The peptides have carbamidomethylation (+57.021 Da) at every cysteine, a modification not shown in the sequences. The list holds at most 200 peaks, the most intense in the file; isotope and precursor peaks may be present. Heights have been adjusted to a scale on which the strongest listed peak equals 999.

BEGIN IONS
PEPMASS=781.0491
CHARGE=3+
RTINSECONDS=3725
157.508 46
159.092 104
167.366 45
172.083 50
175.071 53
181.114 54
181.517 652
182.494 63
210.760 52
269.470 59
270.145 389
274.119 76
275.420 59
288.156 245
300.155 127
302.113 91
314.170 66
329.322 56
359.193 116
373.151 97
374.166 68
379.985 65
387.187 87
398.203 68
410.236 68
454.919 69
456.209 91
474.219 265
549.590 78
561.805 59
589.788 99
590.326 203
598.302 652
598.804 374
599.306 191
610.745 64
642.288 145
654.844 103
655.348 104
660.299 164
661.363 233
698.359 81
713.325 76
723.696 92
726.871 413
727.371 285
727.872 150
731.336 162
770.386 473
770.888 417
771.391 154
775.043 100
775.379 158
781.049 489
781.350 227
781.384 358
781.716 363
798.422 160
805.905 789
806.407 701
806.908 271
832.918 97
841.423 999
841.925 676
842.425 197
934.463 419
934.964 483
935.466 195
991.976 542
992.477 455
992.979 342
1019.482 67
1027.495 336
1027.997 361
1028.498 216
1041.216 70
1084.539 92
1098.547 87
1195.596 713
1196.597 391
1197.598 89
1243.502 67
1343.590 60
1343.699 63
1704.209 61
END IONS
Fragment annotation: y5 at 590.326; y6 +A at 661.363; y7 +H at 798.422; y9 +WN at 1098.547; y10 +P at 1195.596; y10 2+ at 598.302; y11 2+ +L at 654.844; y12 2+ +S at 698.359; y13 2+ +G at 726.871; y14 2+ +S at 770.386; y15 2+ +A at 805.905; y16 2+ +A at 841.423; y17 2+ +W at 934.463; y18 2+ +D at 991.976; y19 2+ +A at 1027.495; b2 +SS at 175.071; b3 +L at 288.156; b4 +A at 359.193; b5 +D at 474.219; b6 +W at 660.299; b7 +A at 731.336; y10-NH3 2+ at 589.788; y16-NH3 2+ at 832.918; b3-H2O at 270.145; b5-H2O at 456.209; b6-H2O at 642.288; b7-H2O at 713.325; precursor-H2O 3+ at 775.043; precursor-NH3 3+ at 775.379; precursor 3+ at 781.049; int DW-CO at 274.119; int LAD at 300.155; int DW at 302.113; int ADW at 373.151; int SLAD at 387.187; Imm-W at 159.092; y10 2+ isotope at 598.804; y10 2+ 2nd isotope at 599.306; y11 2+ isotope at 655.348; y13 2+ isotope at 727.371; y13 2+ 2nd isotope at 727.872; y14 2+ isotope at 770.888; y14 2+ 2nd isotope at 771.391; precursor 3+ isotope at 781.384; precursor 3+ 2nd isotope at 781.716; y15 2+ isotope at 806.407; y15 2+ 2nd isotope at 806.908; y16 2+ isotope at 841.925; y16 2+ 2nd isotope at 842.425; y17 2+ isotope at 934.964; y17 2+ 2nd isotope at 935.466; y18 2+ isotope at 992.477; y18 2+ 2nd isotope at 992.979; y19 2+ isotope at 1027.997; y19 2+ 2nd isotope at 1028.498; y10 isotope at 1196.597; y10 2nd isotope at 1197.598
Top hit: SSLADWAASGSLPWNHASSLQR (prob. 0.99)
Formula: C102H153N31O33
Mass error: +0.3 ppm
Matched intensity: 86%
Bonds covered: 15 of 21
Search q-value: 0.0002
Protein match: Dynein heavy chain (CHLRE_01g021950v5, A0A2K3E6A9)
Measured neutral mass: 2340.125 Da
Order not fixed by the main ion series: W14-N15, S18-R22

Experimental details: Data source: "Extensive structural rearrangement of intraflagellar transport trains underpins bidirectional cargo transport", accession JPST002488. This sample is of Chlamydomonas reinhardtii origin. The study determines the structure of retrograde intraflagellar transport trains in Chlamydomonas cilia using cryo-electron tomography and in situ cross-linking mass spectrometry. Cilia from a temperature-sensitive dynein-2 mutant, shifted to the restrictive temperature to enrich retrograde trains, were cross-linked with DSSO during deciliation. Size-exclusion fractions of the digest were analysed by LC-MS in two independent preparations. Sample details: strain: CC-4422 (dhc1b-3, mt+); genotype: dhc1b-3 temperature-sensitive dynein-2 heavy chain mutant; material: cilia; treatment: 34 °C for 10 hours, in situ DSSO cross-linking; medium: Tris-acetate-phosphate (TAP); extract: DSSO cross-linked peptides, size exclusion chromatography fraction; fraction: SEC C4. The proteins were cleaved with trypsin. Source instrument: Orbitrap Eclipse.